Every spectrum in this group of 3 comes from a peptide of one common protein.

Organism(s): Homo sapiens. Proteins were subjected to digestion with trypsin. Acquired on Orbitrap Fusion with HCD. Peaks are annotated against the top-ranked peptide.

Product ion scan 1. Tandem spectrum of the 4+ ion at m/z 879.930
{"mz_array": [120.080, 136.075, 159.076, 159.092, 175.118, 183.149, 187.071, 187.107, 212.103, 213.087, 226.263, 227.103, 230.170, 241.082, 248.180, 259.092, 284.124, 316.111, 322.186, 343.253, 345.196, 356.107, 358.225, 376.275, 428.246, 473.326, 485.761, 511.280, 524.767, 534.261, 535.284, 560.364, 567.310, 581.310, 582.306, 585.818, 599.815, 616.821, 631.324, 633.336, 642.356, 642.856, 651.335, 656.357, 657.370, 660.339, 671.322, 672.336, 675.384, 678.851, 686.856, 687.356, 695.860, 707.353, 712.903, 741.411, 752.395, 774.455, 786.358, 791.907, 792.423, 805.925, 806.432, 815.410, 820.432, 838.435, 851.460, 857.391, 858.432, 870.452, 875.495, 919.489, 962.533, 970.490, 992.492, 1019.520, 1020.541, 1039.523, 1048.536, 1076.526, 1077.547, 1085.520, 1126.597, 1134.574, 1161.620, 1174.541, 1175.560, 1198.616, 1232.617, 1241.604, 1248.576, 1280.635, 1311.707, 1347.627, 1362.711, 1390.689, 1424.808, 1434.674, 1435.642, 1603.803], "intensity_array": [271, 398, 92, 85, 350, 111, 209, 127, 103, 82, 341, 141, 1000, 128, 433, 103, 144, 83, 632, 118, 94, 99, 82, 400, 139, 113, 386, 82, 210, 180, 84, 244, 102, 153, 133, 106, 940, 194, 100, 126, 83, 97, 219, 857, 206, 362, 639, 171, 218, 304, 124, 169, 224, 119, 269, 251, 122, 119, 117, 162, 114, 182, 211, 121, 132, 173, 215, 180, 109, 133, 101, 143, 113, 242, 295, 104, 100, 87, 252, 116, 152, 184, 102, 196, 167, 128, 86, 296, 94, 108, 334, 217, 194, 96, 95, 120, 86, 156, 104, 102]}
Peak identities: 120.080 is immonium F; 136.075 is immonium Y; 159.076 is GE-CO internal; 175.118 is y1; 187.071 is GE internal; 187.107 is VS internal; 213.087 is PD internal; 230.170 is whole tag; 241.082 is EE-H2O internal; 259.092 is EE internal; 316.111 is GEE internal; 322.186 is y2; 343.253 is b1; 428.246 is b6²⁺; 485.761 is b7²⁺; 534.261 is y4; 599.815 is b9²⁺; 656.357 is b10²⁺; 671.322 is y5; 712.903 is b11²⁺; 741.411 is b12²⁺; 786.358 is y6; 805.925 is b13²⁺; 806.432 is b13²⁺ 13C; 857.391 is y7; 870.452 is b14²⁺; 970.490 is y8; 992.492 is b16²⁺; 1076.526 is b18-H2O²⁺; 1085.520 is y9; 1198.616 is b9; 1248.576 is y10; 1311.707 is b10; 1347.627 is y11; 1424.808 is b11; 1434.674 is y12
Interpretation: [TMT6plex]-LRPSGDDVELIGEEEDVSVYDIADHPDFR
Chance of being right: 0.99

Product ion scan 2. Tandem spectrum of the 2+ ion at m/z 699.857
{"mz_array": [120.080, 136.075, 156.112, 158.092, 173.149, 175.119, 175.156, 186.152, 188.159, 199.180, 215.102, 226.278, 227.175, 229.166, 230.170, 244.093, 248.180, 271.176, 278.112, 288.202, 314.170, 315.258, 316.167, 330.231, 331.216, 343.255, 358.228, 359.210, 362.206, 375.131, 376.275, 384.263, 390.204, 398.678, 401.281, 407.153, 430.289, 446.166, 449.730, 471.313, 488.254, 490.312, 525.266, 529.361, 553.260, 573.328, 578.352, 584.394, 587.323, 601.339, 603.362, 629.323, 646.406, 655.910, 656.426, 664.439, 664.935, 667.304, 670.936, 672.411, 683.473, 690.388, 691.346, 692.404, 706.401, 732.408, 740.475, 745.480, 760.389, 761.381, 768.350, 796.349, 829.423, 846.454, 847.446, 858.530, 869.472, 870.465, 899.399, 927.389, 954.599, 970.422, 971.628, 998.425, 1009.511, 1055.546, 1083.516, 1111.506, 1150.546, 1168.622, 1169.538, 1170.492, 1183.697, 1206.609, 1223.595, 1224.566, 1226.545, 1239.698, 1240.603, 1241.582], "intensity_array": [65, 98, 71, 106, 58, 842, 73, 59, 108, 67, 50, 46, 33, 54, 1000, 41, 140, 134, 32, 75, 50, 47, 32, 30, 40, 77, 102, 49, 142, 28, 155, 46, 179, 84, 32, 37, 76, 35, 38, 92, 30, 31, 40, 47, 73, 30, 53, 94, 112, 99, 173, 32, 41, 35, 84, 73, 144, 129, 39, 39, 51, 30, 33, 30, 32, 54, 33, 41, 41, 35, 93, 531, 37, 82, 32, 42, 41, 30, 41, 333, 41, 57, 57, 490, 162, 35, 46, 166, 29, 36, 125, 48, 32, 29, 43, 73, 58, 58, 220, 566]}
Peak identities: 136.075 is immonium Y; 158.092 is y1-NH3; 175.119 is y1; 230.170 is whole tag; 271.176 is y2-NH3; 288.202 is y2; 316.167 is MAL internal; 362.206 is a1; 375.131 is NEM internal; 384.263 is y3-NH3; 390.204 is b1; 401.281 is y3; 407.153 is YNE internal; 446.166 is NEMA internal; 525.266 is a2; 553.260 is b2; 603.362 is y5; 667.304 is b3; 691.346 is parent-NH3²⁺; 732.408 is y6; 768.350 is a4; 796.349 is b4; 829.423 is y7-NH3; 846.454 is y7; 899.399 is a5; 927.389 is b5; 998.425 is b6; 1009.511 is y8; 1083.516 is a7; 1111.506 is b7
Interpretation: [TMT6plex]-C[Carbamidomethyl]YNEMALIR
Chance of being right: 0.99

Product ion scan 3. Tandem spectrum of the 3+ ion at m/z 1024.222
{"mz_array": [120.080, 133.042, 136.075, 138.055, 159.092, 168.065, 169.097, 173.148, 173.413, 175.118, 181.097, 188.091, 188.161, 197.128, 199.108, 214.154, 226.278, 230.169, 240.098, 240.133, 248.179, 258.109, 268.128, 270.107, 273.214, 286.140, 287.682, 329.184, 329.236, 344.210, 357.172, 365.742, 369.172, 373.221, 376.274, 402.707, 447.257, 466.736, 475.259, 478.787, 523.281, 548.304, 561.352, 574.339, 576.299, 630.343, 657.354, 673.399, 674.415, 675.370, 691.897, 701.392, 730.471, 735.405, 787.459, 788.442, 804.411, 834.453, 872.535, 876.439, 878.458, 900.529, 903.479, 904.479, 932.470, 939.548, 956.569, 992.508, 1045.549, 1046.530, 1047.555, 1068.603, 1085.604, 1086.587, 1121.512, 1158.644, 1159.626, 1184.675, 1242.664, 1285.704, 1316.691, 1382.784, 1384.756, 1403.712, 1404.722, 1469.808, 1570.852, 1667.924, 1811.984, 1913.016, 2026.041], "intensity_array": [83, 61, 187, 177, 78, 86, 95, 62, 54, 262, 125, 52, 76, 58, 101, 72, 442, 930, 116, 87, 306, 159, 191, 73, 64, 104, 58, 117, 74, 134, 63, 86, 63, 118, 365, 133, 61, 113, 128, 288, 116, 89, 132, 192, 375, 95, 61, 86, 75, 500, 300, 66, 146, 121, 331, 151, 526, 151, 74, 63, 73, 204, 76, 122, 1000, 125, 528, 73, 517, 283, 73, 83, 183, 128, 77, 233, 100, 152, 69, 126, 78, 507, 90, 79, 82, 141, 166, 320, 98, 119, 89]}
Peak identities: 175.118 is y1; 181.097 is PT-H2O internal; 199.108 is PT internal; 230.169 is whole tag; 240.098 is EQ-H2O internal; 258.109 is EQ internal; 268.128 is SPT-H2O internal; 286.140 is SPT internal; 344.210 is b1; 365.742 is y4²⁺; 373.221 is y3; 447.257 is a2; 475.259 is b2; 478.787 is y6²⁺; 548.304 is a3; 576.299 is b3; 657.354 is b4-H2O; 675.370 is b4; 691.897 is y10²⁺; 730.471 is y4; 735.405 is y11²⁺; 804.411 is b5; 834.453 is y13²⁺; 932.470 is b6; 939.548 is y6-NH3; 956.569 is y6; 1045.549 is b7; 1068.603 is y7-NH3; 1085.604 is y7; 1158.644 is b8; 1184.675 is y8; 1242.664 is b9-NH3; 1316.691 is b10; 1382.784 is y10; 1403.712 is b11; 1404.722 is b11 13C; 1469.808 is y11; 1570.852 is y12; 1667.924 is y13; 1811.984 is y15; 1913.016 is y16
Interpretation: [TMT6plex]-NMTVEQLLTGSPTSPTVEPEK[TMT6plex]PTR
Chance of being right: 0.99

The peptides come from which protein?
(E3-independent) E2 ubiquitin-conjugating enzyme (UBE2O, Q9C0C9).

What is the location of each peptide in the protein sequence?
LRPSGDDVELIGEEEDVSVYDIADHPDFR (624-652), NMTVEQLLTGSPTSPTVEPEKPTR (826-849), CYNEMALIR (1099-1107).

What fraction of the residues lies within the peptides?
Together they cover 62 out of 1292 residues (5%).